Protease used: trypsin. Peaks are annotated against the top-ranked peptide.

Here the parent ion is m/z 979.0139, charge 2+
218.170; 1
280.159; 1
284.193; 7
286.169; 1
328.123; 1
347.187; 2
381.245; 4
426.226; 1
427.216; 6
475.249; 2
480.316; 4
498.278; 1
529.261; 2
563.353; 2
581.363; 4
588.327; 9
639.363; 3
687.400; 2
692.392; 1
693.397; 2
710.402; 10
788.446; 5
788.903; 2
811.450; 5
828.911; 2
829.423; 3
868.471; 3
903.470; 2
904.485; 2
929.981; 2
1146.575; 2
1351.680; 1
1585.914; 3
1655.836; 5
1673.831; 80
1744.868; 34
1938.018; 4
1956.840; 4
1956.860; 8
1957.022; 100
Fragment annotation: y3 +EAK (347.187); y4 +Q (475.249); y5 +L (588.327); y6 +V (687.400); y7 +T (788.446); y8 +D (903.470); y10 +GW (1146.575); y14++ (788.903); y15 +P (1673.831); y16 +A (1744.868); b3 +VLA (284.193); b4 +P (381.245); b5 +V (480.316); b6 +T (581.363); b7 +E (710.402); b8 +T (811.450); b9 +G (868.471); y15-H2O (1655.836); y15-NH3++ (828.911); b6-H2O (563.353); b7-H2O (692.392); b13-H2O (1351.680); precursor (1957.022); PVTE internal (427.216)
Peptide call: VLAPVTETGWDTVLQEAK
Estimated confidence: near certain, 99%
Matched intensity: 88%; Bond coverage: 14 of 17